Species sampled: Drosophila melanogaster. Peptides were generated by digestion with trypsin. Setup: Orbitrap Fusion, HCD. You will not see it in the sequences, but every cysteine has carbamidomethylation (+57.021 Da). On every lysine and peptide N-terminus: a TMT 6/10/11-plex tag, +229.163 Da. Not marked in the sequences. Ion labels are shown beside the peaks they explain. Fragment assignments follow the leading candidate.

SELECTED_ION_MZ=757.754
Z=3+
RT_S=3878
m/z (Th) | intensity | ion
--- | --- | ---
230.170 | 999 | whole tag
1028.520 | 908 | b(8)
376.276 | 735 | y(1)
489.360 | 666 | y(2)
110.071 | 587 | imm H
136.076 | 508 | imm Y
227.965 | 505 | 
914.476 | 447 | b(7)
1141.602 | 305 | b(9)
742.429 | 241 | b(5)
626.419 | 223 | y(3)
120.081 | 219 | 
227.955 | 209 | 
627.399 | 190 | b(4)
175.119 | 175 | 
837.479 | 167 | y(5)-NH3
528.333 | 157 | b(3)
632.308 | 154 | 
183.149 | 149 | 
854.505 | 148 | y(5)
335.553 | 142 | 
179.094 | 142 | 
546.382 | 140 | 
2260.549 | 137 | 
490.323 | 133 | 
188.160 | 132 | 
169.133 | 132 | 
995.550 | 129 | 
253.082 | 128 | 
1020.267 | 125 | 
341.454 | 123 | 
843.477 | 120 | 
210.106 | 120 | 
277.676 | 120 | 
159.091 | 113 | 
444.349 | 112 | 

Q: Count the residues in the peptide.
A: 16 residues.

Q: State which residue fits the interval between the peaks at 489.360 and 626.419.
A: The distance between the peaks is 137.059, which fits the residue mass of histidine (H), 137.059.

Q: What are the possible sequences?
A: LGQVDGDNIYINNHLK - 0.99

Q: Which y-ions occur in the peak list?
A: y1, y2, y3 and y5.